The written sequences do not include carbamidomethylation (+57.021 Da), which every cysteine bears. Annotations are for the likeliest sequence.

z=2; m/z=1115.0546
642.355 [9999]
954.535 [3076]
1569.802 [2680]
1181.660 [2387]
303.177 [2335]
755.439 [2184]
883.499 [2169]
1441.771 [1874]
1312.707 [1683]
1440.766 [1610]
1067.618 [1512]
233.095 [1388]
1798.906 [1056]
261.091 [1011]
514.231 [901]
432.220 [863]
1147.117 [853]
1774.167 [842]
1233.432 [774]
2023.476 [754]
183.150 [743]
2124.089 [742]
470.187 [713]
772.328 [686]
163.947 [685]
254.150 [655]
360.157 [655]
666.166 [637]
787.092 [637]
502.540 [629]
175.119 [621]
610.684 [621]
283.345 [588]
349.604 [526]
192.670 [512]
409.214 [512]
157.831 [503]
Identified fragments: y1 (175.119); a2 (233.095); b2 (261.091); y2 (303.177); b3 (360.157); y3 (432.220); b5-H2O (514.231); y5 (642.355); y6 (755.439); y7 (883.499); y8 (954.535); y9 (1067.618); y10 (1181.660); y11 (1312.707); y12 (1440.766); y12 13C (1441.771); y13 (1569.802); y15 (1798.906)
Best hit: EMVATQEQMNLAQLPLEQR
Confidence: 99%
Modified residues: none
Formula: C93H157N27O32S2
Theoretical neutral mass: 2228.0929 Da
Bonds covered: 15 of 18
From protein: NADH dehydrogenase [ubiquinone] 1 beta subcomplex subunit 7 (ndufb7, A0A8C4HX41)
Residues: 38-56
Neutral mass: 2228.095 Da
Stretches of unproven order: E1-M2, T5-Q6, P15-L16

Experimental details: Taxon: Dicentrarchus labrax. The sample: material: liver; time: 85 days of feeding. Digestion of the proteins employed trypsin. The peptides were measured on Q Exactive.